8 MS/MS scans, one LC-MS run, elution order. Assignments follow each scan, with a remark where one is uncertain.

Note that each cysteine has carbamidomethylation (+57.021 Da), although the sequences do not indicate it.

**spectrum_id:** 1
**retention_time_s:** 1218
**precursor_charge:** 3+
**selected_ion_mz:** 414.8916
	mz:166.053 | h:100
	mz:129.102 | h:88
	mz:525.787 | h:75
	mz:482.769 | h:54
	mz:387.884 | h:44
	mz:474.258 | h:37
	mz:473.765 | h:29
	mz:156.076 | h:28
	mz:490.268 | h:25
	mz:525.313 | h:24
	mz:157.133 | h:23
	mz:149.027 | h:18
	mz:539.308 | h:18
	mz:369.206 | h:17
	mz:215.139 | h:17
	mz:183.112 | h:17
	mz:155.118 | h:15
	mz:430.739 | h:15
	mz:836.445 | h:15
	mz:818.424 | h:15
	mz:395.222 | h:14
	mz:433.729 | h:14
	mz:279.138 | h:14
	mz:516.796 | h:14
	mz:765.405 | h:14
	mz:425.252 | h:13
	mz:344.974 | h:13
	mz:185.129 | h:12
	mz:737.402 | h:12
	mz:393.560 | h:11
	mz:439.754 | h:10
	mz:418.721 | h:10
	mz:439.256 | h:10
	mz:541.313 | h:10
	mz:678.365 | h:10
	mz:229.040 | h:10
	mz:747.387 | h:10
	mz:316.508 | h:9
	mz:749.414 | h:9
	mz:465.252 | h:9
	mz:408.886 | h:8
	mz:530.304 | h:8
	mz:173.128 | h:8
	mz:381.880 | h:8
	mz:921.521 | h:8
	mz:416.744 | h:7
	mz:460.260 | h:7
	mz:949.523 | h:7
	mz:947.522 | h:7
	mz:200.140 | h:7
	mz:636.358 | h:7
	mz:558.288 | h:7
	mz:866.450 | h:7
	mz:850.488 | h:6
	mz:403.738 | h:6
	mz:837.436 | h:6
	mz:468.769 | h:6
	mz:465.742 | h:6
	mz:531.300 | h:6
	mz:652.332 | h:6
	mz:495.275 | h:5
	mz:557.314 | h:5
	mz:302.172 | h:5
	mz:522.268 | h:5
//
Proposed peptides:
* KAIEARHASLM(+15.99), 0.99
Marked peaks:
m/z 166.053: y1
m/z 482.769: b9²⁺
m/z 474.258: b9-NH3²⁺
m/z 473.765: b9-H2O²⁺
m/z 490.268: y9-CH4SO²⁺
m/z 539.308: b10²⁺
m/z 215.139: y2-CH4SO
m/z 183.112: b2-NH3
m/z 430.739: b8-NH3²⁺
m/z 395.222: b7-NH3²⁺
m/z 279.138: y2
m/z 737.402: y7-CH4SO
m/z 393.560: parent-CH4SO³⁺
m/z 439.754: b8²⁺ M+1
m/z 439.256: b8²⁺
m/z 408.886: parent-H2O³⁺
m/z 530.304: b10-H2O²⁺
m/z 200.140: b2
m/z 866.450: y8-CH4SO
m/z 403.738: b7²⁺
m/z 302.172: y3-CH4SO
m/z 522.268: y9²⁺

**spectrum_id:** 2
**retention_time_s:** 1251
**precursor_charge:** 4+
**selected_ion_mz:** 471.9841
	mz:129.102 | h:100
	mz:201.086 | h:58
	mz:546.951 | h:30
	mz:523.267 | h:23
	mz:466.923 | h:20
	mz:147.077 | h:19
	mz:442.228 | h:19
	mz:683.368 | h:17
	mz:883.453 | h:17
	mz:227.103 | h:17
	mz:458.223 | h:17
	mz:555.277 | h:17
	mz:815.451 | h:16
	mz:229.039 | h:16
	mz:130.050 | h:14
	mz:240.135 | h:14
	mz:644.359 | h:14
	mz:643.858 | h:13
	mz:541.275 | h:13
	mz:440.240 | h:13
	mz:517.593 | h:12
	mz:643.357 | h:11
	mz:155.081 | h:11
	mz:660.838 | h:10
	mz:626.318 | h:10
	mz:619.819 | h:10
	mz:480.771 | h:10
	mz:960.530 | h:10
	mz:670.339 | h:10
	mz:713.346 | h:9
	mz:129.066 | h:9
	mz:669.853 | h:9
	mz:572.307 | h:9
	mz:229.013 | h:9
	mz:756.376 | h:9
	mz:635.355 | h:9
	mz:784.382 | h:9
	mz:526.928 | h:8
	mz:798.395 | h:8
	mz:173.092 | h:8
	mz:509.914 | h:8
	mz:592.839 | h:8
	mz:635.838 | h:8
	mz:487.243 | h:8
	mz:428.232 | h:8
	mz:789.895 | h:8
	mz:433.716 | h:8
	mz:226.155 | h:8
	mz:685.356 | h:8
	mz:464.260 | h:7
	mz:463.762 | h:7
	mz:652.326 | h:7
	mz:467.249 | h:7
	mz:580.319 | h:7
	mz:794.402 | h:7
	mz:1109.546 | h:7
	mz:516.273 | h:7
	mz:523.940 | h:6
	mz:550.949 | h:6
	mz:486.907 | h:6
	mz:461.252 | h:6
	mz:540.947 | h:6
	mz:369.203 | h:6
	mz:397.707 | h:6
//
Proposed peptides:
* KEEAPKAEPEKTEGAAEA, 0.90
Marked peaks:
m/z 201.086: y2-H2O
m/z 442.228: b8²⁺
m/z 683.368: b6
m/z 883.453: b8
m/z 458.223: b4
m/z 555.277: b5
m/z 240.135: b2-H2O
m/z 660.838: b12-H2O²⁺
m/z 669.853: b12²⁺
m/z 798.395: b15²⁺
m/z 789.895: b15-NH3²⁺
m/z 433.716: b8-NH3²⁺
m/z 652.326: int PKAEPE
m/z 1109.546: b10

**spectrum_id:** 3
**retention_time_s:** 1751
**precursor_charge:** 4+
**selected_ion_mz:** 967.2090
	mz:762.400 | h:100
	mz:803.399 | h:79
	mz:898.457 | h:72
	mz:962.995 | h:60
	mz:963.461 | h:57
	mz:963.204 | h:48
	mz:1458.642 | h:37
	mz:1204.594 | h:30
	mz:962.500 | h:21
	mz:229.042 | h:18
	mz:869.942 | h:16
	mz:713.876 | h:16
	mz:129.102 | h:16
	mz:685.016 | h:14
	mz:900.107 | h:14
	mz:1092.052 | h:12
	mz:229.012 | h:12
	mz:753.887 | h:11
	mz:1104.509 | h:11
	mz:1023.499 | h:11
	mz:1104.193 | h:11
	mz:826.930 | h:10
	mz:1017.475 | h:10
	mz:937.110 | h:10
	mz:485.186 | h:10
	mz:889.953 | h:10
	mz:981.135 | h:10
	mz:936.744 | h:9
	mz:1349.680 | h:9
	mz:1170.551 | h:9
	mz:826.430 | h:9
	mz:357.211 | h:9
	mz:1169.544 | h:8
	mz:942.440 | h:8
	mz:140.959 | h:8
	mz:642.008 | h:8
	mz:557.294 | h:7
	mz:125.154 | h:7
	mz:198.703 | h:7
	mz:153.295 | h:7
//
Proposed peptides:
* KEVAENQQNQSSDPEEEKGSQPPPAAESQSSLRRQ, 0.90
Marked peaks:
m/z 762.400: y14²⁺
m/z 803.399: y22³⁺
m/z 898.457: y17²⁺
m/z 1458.642: b13
m/z 1204.594: y22²⁺
m/z 962.500: y18²⁺
m/z 869.942: y16²⁺
m/z 713.876: y13²⁺
m/z 685.016: y19³⁺
m/z 753.887: y14-NH3²⁺
m/z 1023.499: b9-H2O
m/z 826.930: y15²⁺ M+1
m/z 485.186: int PEEE
m/z 889.953: y17-NH3²⁺
m/z 1170.551: y32³⁺
m/z 826.430: y15²⁺
m/z 357.211: b3
m/z 1169.544: b10
m/z 942.440: y26³⁺
m/z 642.008: y18³⁺
m/z 557.294: b5

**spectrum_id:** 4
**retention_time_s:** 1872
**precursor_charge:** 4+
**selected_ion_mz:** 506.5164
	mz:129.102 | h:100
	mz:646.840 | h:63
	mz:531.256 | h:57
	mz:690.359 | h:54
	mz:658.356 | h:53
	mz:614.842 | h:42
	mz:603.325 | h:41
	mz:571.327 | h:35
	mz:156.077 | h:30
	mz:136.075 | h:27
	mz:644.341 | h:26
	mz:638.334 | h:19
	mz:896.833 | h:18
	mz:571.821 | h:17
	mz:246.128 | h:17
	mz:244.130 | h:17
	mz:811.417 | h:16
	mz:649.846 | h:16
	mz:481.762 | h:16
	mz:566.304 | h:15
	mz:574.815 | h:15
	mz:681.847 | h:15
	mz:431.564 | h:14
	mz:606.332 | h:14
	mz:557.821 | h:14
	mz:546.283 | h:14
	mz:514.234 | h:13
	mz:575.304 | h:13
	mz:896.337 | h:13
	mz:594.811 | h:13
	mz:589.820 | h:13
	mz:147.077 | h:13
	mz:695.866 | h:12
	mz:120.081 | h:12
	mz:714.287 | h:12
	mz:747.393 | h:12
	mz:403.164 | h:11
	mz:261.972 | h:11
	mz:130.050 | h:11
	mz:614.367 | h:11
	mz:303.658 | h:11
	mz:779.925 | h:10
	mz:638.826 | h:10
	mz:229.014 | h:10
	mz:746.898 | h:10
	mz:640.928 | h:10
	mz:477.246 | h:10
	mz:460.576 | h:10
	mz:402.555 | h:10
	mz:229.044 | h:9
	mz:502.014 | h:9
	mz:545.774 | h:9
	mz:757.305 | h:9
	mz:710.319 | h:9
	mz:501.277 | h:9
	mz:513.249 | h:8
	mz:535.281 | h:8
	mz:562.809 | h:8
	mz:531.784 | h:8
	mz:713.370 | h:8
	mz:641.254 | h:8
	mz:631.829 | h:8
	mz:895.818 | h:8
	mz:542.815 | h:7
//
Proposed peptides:
* KCIELSSGSVKLM(+15.99)RERN, 0.90
Marked peaks:
m/z 646.840: y11²⁺
m/z 531.256: b4
m/z 690.359: y12²⁺
m/z 658.356: y12-CH4SO²⁺
m/z 614.842: y11-CH4SO²⁺
m/z 603.325: y10²⁺
m/z 571.327: y10-CH4SO²⁺
m/z 644.341: b5
m/z 638.334: y11-NH3²⁺
m/z 244.130: int GSV
m/z 811.417: y14²⁺
m/z 481.762: y7²⁺
m/z 566.304: y9-NH3²⁺
m/z 574.815: y9²⁺
m/z 681.847: y12-NH3²⁺
m/z 431.564: y11³⁺
m/z 514.234: b4-NH3
m/z 594.811: y10-NH3²⁺
m/z 747.393: y13²⁺ M+1
m/z 403.164: int CIE
m/z 746.898: y13²⁺
m/z 460.576: y12³⁺
m/z 402.555: y10³⁺
m/z 502.014: parent-H2O⁴⁺
m/z 513.249: b4-H2O
m/z 713.370: b6-H2O
m/z 542.815: y9-CH4SO²⁺

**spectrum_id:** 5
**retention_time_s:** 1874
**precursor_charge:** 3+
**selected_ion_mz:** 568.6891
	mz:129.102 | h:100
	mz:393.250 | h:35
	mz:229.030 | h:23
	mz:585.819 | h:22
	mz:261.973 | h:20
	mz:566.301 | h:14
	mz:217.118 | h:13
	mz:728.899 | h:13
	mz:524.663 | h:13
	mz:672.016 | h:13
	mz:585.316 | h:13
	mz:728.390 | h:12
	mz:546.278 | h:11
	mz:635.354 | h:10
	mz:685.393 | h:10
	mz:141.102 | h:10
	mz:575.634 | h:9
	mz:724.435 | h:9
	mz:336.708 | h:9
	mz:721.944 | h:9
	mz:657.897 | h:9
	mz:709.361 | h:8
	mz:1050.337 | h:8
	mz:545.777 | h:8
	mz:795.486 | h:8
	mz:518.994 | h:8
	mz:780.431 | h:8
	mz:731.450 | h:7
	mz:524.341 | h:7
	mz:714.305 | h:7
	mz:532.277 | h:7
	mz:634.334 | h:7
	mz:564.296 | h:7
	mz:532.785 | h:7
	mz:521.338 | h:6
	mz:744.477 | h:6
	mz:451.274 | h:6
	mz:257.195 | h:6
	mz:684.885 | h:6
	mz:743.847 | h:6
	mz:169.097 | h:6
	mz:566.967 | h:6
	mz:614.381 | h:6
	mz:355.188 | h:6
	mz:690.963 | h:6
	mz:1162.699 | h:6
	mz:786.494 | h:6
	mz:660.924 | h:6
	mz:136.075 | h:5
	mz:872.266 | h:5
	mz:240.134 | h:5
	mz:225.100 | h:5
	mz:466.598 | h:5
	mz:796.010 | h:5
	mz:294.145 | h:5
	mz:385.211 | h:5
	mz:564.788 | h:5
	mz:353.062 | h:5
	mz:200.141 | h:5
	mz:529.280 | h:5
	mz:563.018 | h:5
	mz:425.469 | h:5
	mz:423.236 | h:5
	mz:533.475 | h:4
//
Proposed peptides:
* KKVAIIRTPPKSPATP, 0.60
Marked peaks:
m/z 129.102: b2²⁺
m/z 217.118: y2
m/z 724.435: y14²⁺
m/z 744.477: b14²⁺
m/z 257.195: b2
m/z 786.494: b15-NH3²⁺
m/z 385.211: y4
m/z 563.018: parent-NH3³⁺

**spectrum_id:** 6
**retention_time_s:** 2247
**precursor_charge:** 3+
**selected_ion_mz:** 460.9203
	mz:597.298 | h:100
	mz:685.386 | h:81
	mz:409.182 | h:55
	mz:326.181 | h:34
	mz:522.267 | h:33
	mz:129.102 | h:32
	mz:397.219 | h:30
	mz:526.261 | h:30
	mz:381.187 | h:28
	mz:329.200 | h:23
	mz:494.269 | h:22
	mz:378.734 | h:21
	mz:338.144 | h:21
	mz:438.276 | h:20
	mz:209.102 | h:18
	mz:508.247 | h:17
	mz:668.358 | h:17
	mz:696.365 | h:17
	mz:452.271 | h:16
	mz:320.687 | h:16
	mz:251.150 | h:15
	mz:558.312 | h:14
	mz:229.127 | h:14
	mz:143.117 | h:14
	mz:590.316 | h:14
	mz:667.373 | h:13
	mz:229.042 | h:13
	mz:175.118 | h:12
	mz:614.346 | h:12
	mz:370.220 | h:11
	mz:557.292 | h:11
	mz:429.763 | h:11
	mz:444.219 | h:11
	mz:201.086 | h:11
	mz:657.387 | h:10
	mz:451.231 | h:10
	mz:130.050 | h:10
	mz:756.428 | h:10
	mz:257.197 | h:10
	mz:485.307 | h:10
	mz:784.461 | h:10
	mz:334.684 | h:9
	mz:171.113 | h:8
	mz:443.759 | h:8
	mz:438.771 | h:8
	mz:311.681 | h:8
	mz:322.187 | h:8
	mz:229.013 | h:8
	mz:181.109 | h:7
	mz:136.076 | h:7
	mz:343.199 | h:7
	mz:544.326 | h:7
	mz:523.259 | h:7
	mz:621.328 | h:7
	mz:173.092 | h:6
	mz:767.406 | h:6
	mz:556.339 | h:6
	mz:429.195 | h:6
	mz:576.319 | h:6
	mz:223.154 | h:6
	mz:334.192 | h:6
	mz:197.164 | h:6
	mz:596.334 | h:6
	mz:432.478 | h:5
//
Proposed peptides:
* KKLDEAVAEAHLG, 0.99
Marked peaks:
m/z 597.298: y6
m/z 685.386: b6
m/z 409.182: int AEAH
m/z 326.181: y3
m/z 129.102: b2²⁺
m/z 397.219: y4
m/z 526.261: y5
m/z 338.144: int EAH
m/z 209.102: int AH
m/z 508.247: y5-H2O
m/z 668.358: b6-NH3
m/z 696.365: y7
m/z 251.150: int HL
m/z 667.373: b6-H2O
m/z 614.346: b5
m/z 201.086: int EA
m/z 657.387: a6
m/z 451.231: int EAHL
m/z 257.197: b2
m/z 485.307: b4
m/z 784.461: b7
m/z 334.684: b6-NH3²⁺
m/z 171.113: y2-H2O
m/z 322.187: int AHL
m/z 181.109: int AH-CO
m/z 343.199: b6²⁺
m/z 173.092: int EA-CO
m/z 767.406: y8
m/z 429.195: int LDEA
m/z 223.154: int HL-CO
m/z 334.192: b6-H2O²⁺
m/z 596.334: b5-H2O

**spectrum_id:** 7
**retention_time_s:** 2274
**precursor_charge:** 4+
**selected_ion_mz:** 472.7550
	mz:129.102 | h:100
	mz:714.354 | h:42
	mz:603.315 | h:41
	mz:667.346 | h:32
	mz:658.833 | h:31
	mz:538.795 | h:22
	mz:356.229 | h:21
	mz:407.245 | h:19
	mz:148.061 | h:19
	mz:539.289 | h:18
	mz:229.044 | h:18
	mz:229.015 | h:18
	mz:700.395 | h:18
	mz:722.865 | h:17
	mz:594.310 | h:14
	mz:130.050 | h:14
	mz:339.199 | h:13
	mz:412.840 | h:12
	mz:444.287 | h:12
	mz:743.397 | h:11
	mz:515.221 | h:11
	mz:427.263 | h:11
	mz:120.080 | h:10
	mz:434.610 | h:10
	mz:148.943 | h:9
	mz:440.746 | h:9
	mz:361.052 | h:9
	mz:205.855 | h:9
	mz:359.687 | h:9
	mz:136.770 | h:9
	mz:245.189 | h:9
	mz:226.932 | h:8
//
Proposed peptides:
* KQVAQQEAERARFVVE, 0.90
Marked peaks:
m/z 603.315: y10²⁺
m/z 667.346: y11²⁺
m/z 658.833: y11-NH3²⁺
m/z 538.795: y9²⁺
m/z 356.229: b3
m/z 148.061: y1
m/z 722.865: y12-NH3²⁺
m/z 594.310: y10-H2O²⁺
m/z 130.050: y1-H2O
m/z 339.199: b3-NH3
m/z 427.263: b4
m/z 120.080: b2-H2O²⁺

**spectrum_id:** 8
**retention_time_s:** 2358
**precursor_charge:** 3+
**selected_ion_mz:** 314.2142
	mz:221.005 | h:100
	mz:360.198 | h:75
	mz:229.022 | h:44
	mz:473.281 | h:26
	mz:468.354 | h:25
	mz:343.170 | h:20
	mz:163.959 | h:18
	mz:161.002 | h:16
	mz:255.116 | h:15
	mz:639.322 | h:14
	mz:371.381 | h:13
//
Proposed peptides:
* KLILIARN, 0.90
Marked peaks:
m/z 360.198: y3
m/z 473.281: y4
m/z 468.354: b4
m/z 343.170: y3-NH3

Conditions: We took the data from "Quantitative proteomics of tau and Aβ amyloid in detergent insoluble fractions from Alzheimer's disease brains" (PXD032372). The sample material stems from Homo sapiens. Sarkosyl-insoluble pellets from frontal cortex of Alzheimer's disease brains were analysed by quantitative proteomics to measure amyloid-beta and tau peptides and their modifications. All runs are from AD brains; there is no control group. Proteolysis: Lys-N. The instrument in this experiment was Orbitrap Eclipse; ions were fragmented by HCD.